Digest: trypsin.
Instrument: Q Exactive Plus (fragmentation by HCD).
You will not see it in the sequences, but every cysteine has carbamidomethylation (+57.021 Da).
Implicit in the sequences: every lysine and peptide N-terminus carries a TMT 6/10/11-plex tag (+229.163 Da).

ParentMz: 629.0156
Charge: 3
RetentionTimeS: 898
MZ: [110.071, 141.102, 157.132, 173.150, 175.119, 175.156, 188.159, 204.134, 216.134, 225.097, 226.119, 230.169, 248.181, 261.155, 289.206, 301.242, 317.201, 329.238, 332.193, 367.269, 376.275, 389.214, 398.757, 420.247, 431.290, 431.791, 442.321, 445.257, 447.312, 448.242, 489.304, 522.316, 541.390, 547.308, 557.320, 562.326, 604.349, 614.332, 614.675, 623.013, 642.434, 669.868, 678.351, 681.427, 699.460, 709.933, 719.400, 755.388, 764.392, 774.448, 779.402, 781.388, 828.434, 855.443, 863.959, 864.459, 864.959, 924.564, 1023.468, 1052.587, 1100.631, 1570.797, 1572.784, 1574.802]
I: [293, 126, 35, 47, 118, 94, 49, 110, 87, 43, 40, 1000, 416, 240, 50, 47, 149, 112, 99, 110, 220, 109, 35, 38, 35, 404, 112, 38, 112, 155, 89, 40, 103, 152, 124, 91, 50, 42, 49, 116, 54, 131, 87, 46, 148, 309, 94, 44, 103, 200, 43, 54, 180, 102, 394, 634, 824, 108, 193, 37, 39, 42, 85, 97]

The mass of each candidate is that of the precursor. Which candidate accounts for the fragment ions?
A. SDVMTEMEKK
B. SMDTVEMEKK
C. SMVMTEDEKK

Candidate C, SMVMTEDEKK.

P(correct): 99%
Explained peaks: 230.17: whole tag; 289.21: a1; 317.20: b1; 367.27: y2++; 376.28: y1; 420.25: a2; 431.79: y3++; 448.24: b2; 489.30: y4++; 547.31: b3; 604.35: y6++; 623.01: parent-H2O+++; 669.87: y7++; 678.35: b4; 719.40: y8++; 755.39: b9++; 779.40: b5; 1023.47: b7